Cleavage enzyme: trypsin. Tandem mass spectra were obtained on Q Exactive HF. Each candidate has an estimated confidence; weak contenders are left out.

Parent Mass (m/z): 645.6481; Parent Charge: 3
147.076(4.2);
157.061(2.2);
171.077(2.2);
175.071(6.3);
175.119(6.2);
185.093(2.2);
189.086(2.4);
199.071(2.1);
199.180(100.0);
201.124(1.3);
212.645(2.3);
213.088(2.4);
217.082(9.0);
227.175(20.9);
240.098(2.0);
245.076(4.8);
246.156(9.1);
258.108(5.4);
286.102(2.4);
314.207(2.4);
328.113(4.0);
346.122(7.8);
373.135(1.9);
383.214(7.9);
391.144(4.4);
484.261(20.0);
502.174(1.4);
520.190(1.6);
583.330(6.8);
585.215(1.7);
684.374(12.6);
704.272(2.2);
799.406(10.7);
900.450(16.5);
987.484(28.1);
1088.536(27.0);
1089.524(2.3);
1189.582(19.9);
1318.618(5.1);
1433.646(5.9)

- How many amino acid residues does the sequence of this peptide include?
  Its length is 18 residues.

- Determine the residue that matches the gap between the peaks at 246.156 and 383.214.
  A residue mass of 137.059, that of histidine (H), matches the observed gap of 137.058.

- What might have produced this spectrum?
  {"LISSTDETTSTDTVTHAR": "near certain, 99%"}

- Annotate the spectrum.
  [(199.180, "a2"), (987.484, "y9"), (1088.536, "y10"), (227.175, "b2"), (484.261, "y4"), (1189.582, "y11"), (900.450, "y8"), (684.374, "y6"), (799.406, "y7"), (246.156, "y2"), (217.082, "internal TD"), (383.214, "y3"), (346.122, "internal TDE"), (583.330, "y5"), (175.071, "internal SS"), (175.119, "y1"), (1433.646, "y13"), (1318.618, "y12"), (245.076, "internal DE"), (391.144, "internal SSTD"), (147.076, "internal SS-CO"), (328.113, "internal TDE-H2O"), (314.207, "b3"), (189.086, "internal ST"), (157.061, "internal SS-H2O"), (171.077, "internal ST-H2O"), (199.071, "internal TD-H2O"), (201.124, "internal IS")]

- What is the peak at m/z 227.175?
  The annotation at m/z 227.175 is b2, which stands for the first 2 residues (LI), charge 1+.

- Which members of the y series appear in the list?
  y1, y2, y3, y4, y5, y6, y7, y8, y9, y10, y11, y12 and y13.